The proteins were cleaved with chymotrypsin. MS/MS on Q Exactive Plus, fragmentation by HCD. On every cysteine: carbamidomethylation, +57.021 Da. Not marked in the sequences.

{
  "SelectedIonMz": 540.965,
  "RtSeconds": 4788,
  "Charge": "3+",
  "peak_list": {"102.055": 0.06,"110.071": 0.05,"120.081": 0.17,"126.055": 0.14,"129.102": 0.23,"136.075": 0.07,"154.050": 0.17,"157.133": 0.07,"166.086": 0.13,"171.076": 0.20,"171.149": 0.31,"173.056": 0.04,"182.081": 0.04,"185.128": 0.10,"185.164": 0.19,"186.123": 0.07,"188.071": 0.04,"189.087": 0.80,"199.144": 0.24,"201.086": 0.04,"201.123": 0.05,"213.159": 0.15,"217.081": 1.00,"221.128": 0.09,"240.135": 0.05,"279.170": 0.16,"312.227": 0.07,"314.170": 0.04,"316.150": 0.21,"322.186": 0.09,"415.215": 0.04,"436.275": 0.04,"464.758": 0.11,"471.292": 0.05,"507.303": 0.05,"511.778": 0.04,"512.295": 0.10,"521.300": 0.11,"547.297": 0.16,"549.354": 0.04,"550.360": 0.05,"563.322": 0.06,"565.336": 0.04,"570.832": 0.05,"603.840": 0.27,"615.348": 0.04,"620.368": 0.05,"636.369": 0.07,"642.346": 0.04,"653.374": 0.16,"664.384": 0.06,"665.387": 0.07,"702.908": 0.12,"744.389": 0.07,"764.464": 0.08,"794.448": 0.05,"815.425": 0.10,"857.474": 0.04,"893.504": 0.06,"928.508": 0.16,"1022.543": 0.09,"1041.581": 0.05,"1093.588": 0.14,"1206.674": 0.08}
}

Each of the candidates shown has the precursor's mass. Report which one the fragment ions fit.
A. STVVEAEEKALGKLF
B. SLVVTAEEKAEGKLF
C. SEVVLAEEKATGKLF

C
b and y ions that find a matching peak: 3 for A, 3 for B and 17 for C.

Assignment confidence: secure
Fragment assignments: 102.055: immonium E, 120.081: immonium F, 157.133: LA-CO internal, 166.086: y1, 171.149: VV-CO internal, 185.128: LA internal, 185.164: VL-CO internal, 186.123: GK internal, 189.087: a2, 199.144: VV internal, 201.086: AE internal, 213.159: VL internal, 217.081: b2, 279.170: y2, 312.227: VVL internal, 314.170: LAE internal, 316.150: b3, 415.215: b4, 511.778: y9++, 547.297: y10++, 565.336: y5, 603.840: y11++, 636.369: y6, 653.374: y12++, 702.908: y13++, 764.464: y7, 893.504: y8, 1022.543: y9, 1093.588: y10, 1206.674: y11